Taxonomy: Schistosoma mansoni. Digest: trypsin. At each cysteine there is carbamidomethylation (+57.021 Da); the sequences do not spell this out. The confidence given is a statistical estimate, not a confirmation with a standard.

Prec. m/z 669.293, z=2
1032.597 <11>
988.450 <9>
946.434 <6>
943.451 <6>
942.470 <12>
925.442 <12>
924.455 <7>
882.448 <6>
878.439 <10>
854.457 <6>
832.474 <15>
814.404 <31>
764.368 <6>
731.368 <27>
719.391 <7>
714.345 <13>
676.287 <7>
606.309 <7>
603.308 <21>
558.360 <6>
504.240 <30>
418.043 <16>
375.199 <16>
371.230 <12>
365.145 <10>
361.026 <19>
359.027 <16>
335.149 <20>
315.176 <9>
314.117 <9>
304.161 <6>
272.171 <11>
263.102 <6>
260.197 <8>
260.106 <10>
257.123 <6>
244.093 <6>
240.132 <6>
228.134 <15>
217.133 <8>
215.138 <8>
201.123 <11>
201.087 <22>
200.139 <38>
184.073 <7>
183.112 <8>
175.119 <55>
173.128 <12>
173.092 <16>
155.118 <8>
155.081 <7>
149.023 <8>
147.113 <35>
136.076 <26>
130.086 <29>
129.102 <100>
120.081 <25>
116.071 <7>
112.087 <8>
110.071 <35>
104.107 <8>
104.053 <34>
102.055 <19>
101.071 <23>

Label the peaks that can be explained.
175.119  y1
304.161  y2
375.199  y3
504.240  y4
603.308  y5
731.368  y6
201.087  b2
714.345  y6-NH3
814.404  y7-CH4SO
988.450  y8-H2O
314.117  b3-H2O
102.055  a1
173.092  a2
101.071  Q immonium
104.053  M immonium
112.087  R-NH3 immonium

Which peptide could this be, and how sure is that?
- EAMQM[+15.9949]QVEAER: confident

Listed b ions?
b2.